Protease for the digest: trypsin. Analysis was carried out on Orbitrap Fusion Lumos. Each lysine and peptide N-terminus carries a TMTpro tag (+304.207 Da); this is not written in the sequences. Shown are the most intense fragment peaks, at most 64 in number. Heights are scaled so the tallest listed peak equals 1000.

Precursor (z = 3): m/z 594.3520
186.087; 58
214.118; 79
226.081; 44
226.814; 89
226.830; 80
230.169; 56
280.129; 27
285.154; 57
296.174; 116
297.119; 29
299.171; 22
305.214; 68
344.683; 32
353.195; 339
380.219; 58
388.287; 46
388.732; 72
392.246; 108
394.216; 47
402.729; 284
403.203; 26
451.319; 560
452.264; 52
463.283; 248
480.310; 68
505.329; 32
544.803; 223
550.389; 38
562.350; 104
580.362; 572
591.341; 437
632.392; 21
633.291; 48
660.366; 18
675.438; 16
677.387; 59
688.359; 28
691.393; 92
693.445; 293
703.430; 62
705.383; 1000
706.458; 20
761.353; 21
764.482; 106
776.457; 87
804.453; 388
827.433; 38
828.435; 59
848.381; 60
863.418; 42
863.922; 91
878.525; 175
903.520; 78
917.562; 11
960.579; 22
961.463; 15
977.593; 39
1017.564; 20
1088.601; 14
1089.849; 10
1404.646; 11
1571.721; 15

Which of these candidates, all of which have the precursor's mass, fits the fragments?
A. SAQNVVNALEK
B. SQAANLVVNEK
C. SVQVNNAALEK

A = SAQNVVNALEK. Totals of matched b and y ions: 14 for A, 4 for B and 7 for C.

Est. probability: 0.99
Fragment matches: 705.383 b4, 580.362 y2, 451.319 y1, 591.341 b3, 804.453 b5, 693.445 y3, 463.283 b2, 878.525 y5, 392.246 b1, 764.482 y4, 562.350 y2-H2O, 776.457 a5, 214.118 internal NV, 903.520 b6, 305.214 cleaved tag, 677.387 a4, 186.087 internal NA, 285.154 internal VNA, 977.593 y6, 688.359 b4-NH3, 299.171 internal NAL, 1017.564 b7, 675.438 y3-H2O, 1088.601 b8